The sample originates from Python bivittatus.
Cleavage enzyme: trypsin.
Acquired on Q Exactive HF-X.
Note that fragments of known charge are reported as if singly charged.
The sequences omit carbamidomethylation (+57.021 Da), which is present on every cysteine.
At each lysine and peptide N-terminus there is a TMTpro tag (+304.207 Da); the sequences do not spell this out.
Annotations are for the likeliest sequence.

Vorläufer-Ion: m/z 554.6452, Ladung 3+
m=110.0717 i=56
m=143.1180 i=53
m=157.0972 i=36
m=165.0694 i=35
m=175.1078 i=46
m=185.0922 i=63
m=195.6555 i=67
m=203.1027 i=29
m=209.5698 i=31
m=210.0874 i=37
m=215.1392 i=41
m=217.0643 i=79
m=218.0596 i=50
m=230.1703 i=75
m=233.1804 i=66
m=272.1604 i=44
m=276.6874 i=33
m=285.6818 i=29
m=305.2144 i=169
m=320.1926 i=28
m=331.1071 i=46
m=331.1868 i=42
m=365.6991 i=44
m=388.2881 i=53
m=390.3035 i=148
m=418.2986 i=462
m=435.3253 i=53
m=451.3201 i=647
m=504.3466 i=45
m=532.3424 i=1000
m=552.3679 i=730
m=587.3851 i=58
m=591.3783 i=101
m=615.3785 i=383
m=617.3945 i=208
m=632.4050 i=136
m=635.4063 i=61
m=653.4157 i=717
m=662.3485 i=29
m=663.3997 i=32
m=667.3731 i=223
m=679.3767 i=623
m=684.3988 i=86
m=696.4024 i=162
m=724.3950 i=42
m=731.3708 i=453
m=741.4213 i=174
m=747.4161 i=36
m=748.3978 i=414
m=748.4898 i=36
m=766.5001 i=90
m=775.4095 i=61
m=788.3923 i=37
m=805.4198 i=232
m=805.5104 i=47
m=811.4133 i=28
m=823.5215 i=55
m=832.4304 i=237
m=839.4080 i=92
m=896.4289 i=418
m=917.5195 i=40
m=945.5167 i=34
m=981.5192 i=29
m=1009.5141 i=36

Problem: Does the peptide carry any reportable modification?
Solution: Yes. Mods: oxidation on M3.

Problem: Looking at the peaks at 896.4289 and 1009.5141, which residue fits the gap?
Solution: Difference 113.0852, in line with leucine or isoleucine (L/I) (residue mass 113.0841).

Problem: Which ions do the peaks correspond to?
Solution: 451.32 y1 +K, 552.37 y2 +T, 276.69 y2 2+, 653.42 y3 +T, 766.50 y4 +L, 823.52 y5 +G, 418.30 b1 +I, 532.34 b2 +N, 679.38 b3 +M[Oxidation], 839.41 b4 +C, 896.43 b5 +G, 1009.51 b6 +L, 635.41 y3-H2O, 748.49 y4-H2O, 805.51 y5-H2O, 615.38 b3-CH4SO, 662.35 b3-NH3, 775.41 b4-CH4SO, 832.43 b5-CH4SO, 945.52 b6-CH4SO, 390.30 a1, 504.35 a2, 811.41 a4, 981.52 a6, 175.11 TT-CO internal, 185.09 TT-H2O internal, 203.10 TT internal, 215.14 LT internal, 218.06 CG internal, 272.16 GLT internal, 305.21 whole tag

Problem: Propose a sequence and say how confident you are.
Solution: INM[Oxidation]CGLTTK - 99%

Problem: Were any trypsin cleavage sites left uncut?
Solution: It has none.